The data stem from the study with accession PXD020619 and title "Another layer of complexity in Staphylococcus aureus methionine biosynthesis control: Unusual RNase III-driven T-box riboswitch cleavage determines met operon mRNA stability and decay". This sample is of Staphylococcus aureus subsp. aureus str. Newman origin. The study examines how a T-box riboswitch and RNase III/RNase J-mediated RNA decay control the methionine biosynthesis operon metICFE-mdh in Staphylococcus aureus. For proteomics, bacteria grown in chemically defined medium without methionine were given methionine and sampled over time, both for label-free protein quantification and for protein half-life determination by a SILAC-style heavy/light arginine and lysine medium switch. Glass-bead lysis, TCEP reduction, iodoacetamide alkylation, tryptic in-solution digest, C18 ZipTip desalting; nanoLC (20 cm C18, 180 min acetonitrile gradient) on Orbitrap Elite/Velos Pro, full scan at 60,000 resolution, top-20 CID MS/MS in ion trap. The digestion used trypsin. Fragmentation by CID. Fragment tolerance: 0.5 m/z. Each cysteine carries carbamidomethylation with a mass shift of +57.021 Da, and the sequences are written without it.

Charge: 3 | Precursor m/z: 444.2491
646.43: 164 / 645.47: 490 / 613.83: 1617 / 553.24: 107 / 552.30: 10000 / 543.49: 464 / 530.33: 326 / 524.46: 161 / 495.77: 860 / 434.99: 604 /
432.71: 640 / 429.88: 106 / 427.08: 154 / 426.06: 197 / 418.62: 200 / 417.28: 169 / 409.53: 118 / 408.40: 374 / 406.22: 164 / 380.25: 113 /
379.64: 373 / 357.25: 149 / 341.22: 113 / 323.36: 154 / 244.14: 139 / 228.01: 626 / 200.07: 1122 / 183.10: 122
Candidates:
  NIINHSQAGAVAK[Label:13C(6)15N(2)] [favoured, 75%]
Precursor neutral mass: 1329.725 Da
Ions assigned: y11(2+) 552.30; a2 200.07; y10(2+) 495.77; b2 228.01; y11-18(2+) 543.49